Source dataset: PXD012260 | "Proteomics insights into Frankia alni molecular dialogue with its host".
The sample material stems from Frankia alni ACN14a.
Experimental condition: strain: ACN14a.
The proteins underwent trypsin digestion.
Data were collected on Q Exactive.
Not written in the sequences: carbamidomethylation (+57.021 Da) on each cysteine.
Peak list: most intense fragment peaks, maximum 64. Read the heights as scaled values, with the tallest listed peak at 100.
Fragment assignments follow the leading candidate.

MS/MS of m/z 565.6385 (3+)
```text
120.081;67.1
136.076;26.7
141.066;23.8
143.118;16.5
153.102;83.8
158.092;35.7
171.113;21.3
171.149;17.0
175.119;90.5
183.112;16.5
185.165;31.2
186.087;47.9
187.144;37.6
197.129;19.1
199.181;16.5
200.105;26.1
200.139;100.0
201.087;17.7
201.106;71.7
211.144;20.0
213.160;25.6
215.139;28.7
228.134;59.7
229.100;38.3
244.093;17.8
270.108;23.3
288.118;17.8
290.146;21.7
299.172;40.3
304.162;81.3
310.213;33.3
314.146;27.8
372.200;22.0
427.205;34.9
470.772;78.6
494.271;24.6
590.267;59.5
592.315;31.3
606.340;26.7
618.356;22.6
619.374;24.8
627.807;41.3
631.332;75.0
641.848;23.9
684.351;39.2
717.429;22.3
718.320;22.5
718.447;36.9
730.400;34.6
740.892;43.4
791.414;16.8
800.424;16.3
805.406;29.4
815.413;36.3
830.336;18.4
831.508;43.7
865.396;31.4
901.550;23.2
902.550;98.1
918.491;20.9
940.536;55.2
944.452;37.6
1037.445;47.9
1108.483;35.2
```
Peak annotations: immonium F 120.08, a(3) 158.09, y(1) 175.12, b(3) 186.09, VAG internal 228.13, AGD internal 244.09, GDP internal 270.11, AQV internal 299.17, PLV internal 310.21, b(4) 314.15, y(8)²⁺ 470.77, y(4) 494.27, y(11)²⁺ 592.32, y(5) 631.33, y(12)²⁺ 641.85, y(6) 730.40, y(8) 940.54
ID: GGAQVVAGDPLVHATFR
Certainty: very high
Also possible: -
Mods: none
Elemental formula: C75H119N23O22
Bond coverage: 9 of 16
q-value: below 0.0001
Order not shown by the fragments: G1-A3, A7-D9, P10-L11, A14-F16